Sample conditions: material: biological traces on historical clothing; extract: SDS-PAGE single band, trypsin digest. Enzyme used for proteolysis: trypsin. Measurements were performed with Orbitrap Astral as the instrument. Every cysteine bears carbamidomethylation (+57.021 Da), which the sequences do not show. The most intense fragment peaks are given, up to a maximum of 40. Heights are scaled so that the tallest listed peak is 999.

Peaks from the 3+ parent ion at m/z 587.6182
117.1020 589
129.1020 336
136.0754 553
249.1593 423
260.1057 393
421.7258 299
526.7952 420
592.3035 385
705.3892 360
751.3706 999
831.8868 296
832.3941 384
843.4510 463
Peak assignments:
m/z 136.0754: immonium Y
m/z 260.1057: b2
m/z 421.7258: y8 2+
m/z 526.7952: y10 2+
m/z 592.3035: y6
m/z 705.3892: y7
m/z 751.3706: y14 2+
First choice: VCGDYNPIHLSATSAR
Probability correct: 0.90
Mods: only the fixed ones
Error: +0.9 ppm
Backbone bonds with an ion: 5 of 15
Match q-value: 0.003
Measured neutral mass: 1759.833 Da
Stretches of unproven order: V1-C2, G3-N6, P7-I8, S11-R16